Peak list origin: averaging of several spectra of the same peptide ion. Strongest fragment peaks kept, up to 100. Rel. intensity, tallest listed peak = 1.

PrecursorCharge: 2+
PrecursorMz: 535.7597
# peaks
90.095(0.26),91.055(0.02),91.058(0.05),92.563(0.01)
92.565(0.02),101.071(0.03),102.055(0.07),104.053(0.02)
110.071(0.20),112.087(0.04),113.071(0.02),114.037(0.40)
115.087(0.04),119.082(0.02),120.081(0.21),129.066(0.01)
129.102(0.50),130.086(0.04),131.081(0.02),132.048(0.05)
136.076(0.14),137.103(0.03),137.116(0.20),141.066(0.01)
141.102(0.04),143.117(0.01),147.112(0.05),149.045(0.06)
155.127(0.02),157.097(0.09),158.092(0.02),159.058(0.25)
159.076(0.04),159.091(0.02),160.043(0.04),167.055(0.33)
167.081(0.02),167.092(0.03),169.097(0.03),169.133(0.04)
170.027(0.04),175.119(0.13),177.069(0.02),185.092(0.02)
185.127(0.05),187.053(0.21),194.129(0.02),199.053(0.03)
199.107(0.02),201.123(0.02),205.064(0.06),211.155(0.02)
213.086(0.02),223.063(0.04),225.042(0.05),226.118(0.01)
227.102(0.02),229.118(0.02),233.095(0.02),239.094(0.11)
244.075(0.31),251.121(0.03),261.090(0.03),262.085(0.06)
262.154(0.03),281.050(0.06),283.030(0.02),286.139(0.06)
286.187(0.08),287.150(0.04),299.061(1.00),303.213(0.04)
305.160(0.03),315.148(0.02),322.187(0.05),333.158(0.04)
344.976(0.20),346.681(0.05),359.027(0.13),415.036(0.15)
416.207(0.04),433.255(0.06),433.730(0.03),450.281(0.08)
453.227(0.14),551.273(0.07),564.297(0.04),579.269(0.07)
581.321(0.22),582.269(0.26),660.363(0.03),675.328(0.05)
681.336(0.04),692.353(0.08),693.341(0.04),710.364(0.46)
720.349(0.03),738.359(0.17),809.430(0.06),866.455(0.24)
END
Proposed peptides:
#1 CTGVEMFRK (very high)
Elemental formula: C45H75N13O13S2
Bond coverage: 7 of 8
Order not shown by the fragments: C1-T2
Fragment ions: 102.055 (imm(E)), 104.053 (imm(M)), 112.087 (imm(R-NH3)), 120.081 (imm(F)), 129.102 (y1-H2O), 130.086 (y1-NH3), 147.112 (y1), 177.069 (a2), 187.053 (b2-H2O), 205.064 (b2), 244.075 (b3-H2O), 262.085 (b3), 286.139 (internal-GVE), 286.187 (y2-NH3), 303.213 (y2), 346.681 (y5-H2O++), 433.255 (y3-NH3), 433.730 (y7++), 450.281 (y3), 564.297 (y4-NH3), 581.321 (y4), 692.353 (y5-H2O), 693.341 (y5-NH3), 710.364 (y5), 809.430 (y6), 866.455 (y7)

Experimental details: The sample was sourced from Escherichia coli. Fragmented using HCD.